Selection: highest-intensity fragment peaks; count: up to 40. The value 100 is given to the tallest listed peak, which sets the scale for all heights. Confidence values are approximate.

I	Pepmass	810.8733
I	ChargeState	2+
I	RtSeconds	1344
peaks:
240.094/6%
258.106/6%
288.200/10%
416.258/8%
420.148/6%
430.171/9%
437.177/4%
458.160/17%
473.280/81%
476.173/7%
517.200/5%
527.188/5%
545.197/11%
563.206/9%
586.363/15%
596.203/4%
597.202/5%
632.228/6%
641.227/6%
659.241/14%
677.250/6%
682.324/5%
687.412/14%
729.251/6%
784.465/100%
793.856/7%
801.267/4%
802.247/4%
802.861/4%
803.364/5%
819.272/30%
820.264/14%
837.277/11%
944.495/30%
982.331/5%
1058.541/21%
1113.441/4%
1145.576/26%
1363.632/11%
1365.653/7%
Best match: EQW(+31.99)SNC(+57.02)PTIGQIR
Conf.: 90%
Formula: C67H105N21O24S
Error: -2.6 ppm
Cleavages seen: 10 of 12
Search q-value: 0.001
From protein: Cathepsin B (Ctsb, P10605)
Neutral mass: 1619.732 Da
Assigned peaks:
784.465: y7+
473.280: y4+
944.495: y8+
819.272: b6-H2O+
1145.576: y10+
1058.541: y9+
458.160: b3-H2O+
586.363: y5+
659.241: b5-H2O+
687.412: y6+
820.264: b6-NH3+
1363.632: y11+
545.197: b4-H2O+
837.277: b6+
288.200: y2+
563.206: b4+
416.258: y3+
476.173: b3+
420.148: int. W(+31.99)SN
240.094: b2-H2O+
258.106: b2+
677.250: b5+
682.324: y11++

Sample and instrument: The sample is from Mus musculus. Conditions of this sample: material: spleen macrophages; health: beta-thalassemia; genotype: Hbbth3/+ (heterozygous beta1/beta2 globin deletion). The proteins had been digested by trypsin. MS/MS acquired on timsTOF Pro 2.